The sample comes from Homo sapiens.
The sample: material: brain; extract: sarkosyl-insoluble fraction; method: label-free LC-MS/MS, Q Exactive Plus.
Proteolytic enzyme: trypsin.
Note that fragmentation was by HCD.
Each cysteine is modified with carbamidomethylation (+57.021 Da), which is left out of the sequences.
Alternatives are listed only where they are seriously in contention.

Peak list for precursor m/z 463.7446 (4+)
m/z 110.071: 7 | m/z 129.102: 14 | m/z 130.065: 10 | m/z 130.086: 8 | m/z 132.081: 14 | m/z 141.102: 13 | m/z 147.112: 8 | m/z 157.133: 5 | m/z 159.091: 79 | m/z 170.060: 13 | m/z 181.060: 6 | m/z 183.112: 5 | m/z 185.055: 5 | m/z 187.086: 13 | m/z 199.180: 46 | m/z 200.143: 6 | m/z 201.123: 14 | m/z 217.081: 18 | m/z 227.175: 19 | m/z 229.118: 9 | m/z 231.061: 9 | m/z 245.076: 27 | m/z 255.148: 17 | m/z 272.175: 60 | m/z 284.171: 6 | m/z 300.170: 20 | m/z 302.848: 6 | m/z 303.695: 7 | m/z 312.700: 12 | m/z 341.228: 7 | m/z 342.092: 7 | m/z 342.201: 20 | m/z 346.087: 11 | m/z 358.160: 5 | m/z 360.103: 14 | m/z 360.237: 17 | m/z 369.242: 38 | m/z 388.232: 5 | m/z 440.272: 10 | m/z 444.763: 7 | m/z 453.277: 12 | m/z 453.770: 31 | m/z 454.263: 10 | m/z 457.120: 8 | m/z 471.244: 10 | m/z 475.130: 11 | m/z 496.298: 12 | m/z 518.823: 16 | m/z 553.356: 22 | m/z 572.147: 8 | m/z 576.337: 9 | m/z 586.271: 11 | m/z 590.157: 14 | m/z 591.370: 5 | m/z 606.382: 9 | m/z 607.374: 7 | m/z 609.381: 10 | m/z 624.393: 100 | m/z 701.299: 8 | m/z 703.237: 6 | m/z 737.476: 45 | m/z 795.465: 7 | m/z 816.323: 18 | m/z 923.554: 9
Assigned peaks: 147.112 -> y1 +K, 284.171 -> y2 +H, 440.272 -> y3 +R, 553.356 -> y4 +L, 624.393 -> y5 +A, 312.700 -> y5^2+, 737.476 -> y6 +I, 369.242 -> y6^2+, 923.554 -> y7 +W, 518.823 -> y8^2+ +L, 576.337 -> y9^2+ +D, 227.175 -> b2 +LL, 342.201 -> b3 +D, 471.244 -> b4 +E, 586.271 -> b5 +D, 701.299 -> b6 +D, 816.323 -> b7 +D, 129.102 -> y1-H2O, 130.086 -> y1-NH3, 453.770 -> y7-NH3^2+, 199.180 -> a2, 201.123 -> internal LD-CO, 217.081 -> internal DE-CO, 229.118 -> internal LD, 231.061 -> internal DD, 245.076 -> internal DE, 272.175 -> internal LW-CO, 300.170 -> internal LW, 341.228 -> internal ALR, 342.092 -> internal DED-H2O, 346.087 -> internal DDD, 358.160 -> internal LDE, 360.103 -> internal DED, 475.130 -> internal DEDD, 110.071 -> imm(H), 159.091 -> imm(W)
Interpretation: LLDEDDDLWIALRHK
P(correct): 99%
PTMs: none; Calculated mass: 1850.9527 Da; Error: -1.8 ppm; Matched intensity: 75%; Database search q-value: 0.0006; From protein: Syntaxin-binding protein 1 (STXBP1, P61764); Location: 280-294; Taxon: Homo sapiens; Precursor neutral mass: 1850.949 Da; Order not fixed by the main ion series: none